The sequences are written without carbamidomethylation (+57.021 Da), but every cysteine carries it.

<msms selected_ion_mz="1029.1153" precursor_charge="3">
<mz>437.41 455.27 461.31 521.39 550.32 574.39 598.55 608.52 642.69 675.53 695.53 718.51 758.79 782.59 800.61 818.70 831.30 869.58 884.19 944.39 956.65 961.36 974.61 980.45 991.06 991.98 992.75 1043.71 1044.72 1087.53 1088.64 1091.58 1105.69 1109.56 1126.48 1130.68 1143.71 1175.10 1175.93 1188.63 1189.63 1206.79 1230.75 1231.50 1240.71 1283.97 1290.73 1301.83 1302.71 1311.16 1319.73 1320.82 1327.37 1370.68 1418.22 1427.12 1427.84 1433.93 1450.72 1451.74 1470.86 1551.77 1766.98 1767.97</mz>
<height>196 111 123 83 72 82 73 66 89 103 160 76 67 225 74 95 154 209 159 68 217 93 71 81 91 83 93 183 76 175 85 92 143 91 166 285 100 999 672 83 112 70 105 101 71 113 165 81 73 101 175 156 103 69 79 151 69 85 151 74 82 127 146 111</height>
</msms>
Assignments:
521.39  y5
608.52  y6 +S
695.53  y7 +S
782.59  y8 +S
869.58  y9 +S
956.65  y10 +S
1043.71  y11 +S
1130.68  y12 +S
1290.73  y13 +C
1450.72  y14 +C
1551.77  y15 +T
1766.98  y17 +NT
884.19  y17^2+
991.06  y19^2+ +TI
1105.69  b11
1206.79  b12 +T
1319.73  b13 +I
1433.93  b14 +N
800.61  b8-H2O
974.61  b10-H2O
1188.63  b12-H2O
1189.63  b12-NH3
1301.83  b13-H2O
1143.71  b22-H2O^2+
1230.75  b24-H2O^2+
1044.72  y11 M+1
1320.82  b13 M+1
1451.74  y14 M+1
1767.97  y17 M+1
Peptide candidates:
- NHSSASFSSSITINTTCCSSSSSSSSSLSK, 0.99
PTMs: only the fixed ones
Chemical formula: C120H197N37O54S2
Calculated mass: 3084.3248 Da
Protein's organism: Homo sapiens
Residues the ladder does not order: N1-I11, S26-K30

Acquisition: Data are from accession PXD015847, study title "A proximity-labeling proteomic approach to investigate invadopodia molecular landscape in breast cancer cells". Species sampled: Homo sapiens. Recorded for this sample: strain: MDA-MB-231; material: cells; extract: avidin pulldown of biotinylated proteins. Digest: trypsin. The experiment used LTQ Orbitrap Velos as its mass spectrometer. Expect fragment mass errors of up to 0.5 m/z.